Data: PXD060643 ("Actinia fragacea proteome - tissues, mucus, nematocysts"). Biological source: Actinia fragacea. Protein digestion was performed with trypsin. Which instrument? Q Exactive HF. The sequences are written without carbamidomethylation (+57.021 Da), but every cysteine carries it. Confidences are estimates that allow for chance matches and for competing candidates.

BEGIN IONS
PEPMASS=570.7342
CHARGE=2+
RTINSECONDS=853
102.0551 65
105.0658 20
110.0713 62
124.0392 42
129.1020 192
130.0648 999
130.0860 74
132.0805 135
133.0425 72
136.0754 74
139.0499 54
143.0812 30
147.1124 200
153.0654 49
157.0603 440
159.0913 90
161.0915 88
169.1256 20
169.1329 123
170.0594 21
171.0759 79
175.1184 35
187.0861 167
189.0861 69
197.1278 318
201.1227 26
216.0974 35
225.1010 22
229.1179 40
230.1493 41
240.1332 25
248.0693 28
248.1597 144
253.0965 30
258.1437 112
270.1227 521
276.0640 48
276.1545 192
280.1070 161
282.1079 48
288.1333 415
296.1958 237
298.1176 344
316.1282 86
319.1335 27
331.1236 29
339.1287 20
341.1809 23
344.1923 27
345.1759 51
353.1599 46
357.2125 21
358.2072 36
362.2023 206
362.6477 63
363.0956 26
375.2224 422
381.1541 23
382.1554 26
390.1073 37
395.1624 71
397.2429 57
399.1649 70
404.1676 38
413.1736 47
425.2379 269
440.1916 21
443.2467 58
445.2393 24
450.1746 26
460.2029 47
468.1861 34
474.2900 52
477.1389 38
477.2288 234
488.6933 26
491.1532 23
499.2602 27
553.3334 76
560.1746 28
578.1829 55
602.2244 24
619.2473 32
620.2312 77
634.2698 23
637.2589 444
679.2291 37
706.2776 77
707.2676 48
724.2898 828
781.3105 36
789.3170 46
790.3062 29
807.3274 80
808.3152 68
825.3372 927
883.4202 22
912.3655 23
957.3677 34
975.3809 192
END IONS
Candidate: EWTSCDNTK
Conf.: very strong, 99%
Molecular formula: C46H69N13O19S; Precursor error: -1.3 ppm; Bond coverage: 7 of 8; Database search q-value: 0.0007; Protein: Hornerin-like (LOC116306447, A0A6P8J2T0)
Peak assignments:
* 102.0551 = a1
* 129.1020 = y1-H2O
* 130.0860 = y1-NH3
* 133.0425 = imm C(cam)
* 147.1124 = y1
* 159.0913 = imm W
* 161.0915 = internal TS-CO
* 171.0759 = internal TS-H2O
* 189.0861 = internal TS
* 216.0974 = internal NT
* 230.1493 = y2-H2O
* 248.0693 = internal SC
* 248.1597 = y2
* 276.0640 = internal CD
* 288.1333 = a2
* 298.1176 = b2-H2O
* 316.1282 = b2
* 319.1335 = y5²⁺
* 331.1236 = internal DNT
* 344.1923 = y3-H2O
* 345.1759 = y3-NH3
* 362.2023 = y3
* 362.6477 = y6²⁺
* 363.0956 = internal SCD
* 390.1073 = internal CDN
* 399.1649 = b3-H2O
* 404.1676 = y7-H2O²⁺
* 413.1736 = y7²⁺
* 460.2029 = y4-NH3
* 477.1389 = internal SCDN
* 477.2288 = y4
* 491.1532 = internal CDNT
* 619.2473 = y5-H2O
* 620.2312 = y5-NH3
* 637.2589 = y5
* 706.2776 = y6-H2O
* 707.2676 = y6-NH3
* 724.2898 = y6
* 807.3274 = y7-H2O
* 808.3152 = y7-NH3
* 825.3372 = y7